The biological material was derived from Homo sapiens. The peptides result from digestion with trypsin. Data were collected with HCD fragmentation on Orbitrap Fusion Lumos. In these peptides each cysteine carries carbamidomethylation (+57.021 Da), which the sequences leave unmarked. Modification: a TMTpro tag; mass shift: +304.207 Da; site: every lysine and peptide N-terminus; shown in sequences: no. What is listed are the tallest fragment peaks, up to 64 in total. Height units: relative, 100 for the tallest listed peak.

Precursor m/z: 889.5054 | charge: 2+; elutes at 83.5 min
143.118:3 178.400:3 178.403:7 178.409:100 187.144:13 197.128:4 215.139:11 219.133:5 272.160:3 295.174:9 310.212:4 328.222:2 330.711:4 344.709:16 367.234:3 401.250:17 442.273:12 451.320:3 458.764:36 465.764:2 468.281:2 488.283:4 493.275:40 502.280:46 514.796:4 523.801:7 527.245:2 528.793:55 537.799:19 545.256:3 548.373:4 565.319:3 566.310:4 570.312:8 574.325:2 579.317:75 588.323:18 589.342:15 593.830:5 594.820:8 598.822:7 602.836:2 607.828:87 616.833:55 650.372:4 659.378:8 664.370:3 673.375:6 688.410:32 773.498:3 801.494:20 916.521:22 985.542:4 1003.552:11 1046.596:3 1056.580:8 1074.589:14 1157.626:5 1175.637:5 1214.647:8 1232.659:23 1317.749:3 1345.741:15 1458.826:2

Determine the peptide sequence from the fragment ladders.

Neutral mass 1776.996 Da (precursor m/z 889.5054, 2+).

Starting from a proton (1.007), the b series reads from the N-terminus:
b1 442.273: +441.266 = H with the terminal +304.21
b2 589.342: +147.069 = F
b3 688.410: +99.068 = V
b4 801.494: +113.084 = L/I
b5 916.521: +115.027 = D
b6 1003.552: +87.031 = S
b7 1074.589: +71.037 = A
b8 1175.637: +101.048 = T
b9 1232.659: +57.022 = G
b10 1345.741: +113.082 = L/I
b11 1458.826: +113.085 = L/I
Remainder from the last b ion to MH+ minus water: 301.17 = an unassigned stretch

So far the sequence reads HFVLDSATGLL(301.17 Da), with masses in place of the unread parts. Any L could be I.

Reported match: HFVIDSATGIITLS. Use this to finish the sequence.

301.17 = TLS (calculated 301.164)
The whole peptide comes to 1776.995 Da, against 1776.996 measured.

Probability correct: 0.99
Interpreted peaks: 187.144 [internal IT-CO], 197.128 [internal IT-H2O], 215.139 [internal IT], 219.133 [y2], 272.160 [internal TGI], 310.212 [internal IIT-H2O], 328.222 [internal IIT], 442.273 [b1], 528.793 [b7-H2O^2], 537.799 [b7^2], 579.317 [b8-H2O^2], 588.323 [b8^2], 589.342 [b2], 607.828 [b9-H2O^2], 616.833 [b9^2], 664.370 [b10-H2O^2], 673.375 [b10^2], 688.410 [b3], 773.498 [a4], 801.494 [b4], 916.521 [b5], 985.542 [b6-H2O], 1003.552 [b6], 1046.596 [a7], 1056.580 [b7-H2O], 1074.589 [b7], 1157.626 [b8-H2O], 1175.637 [b8], 1214.647 [b9-H2O], 1232.659 [b9], 1317.749 [a10], 1345.741 [b10], 1458.826 [b11]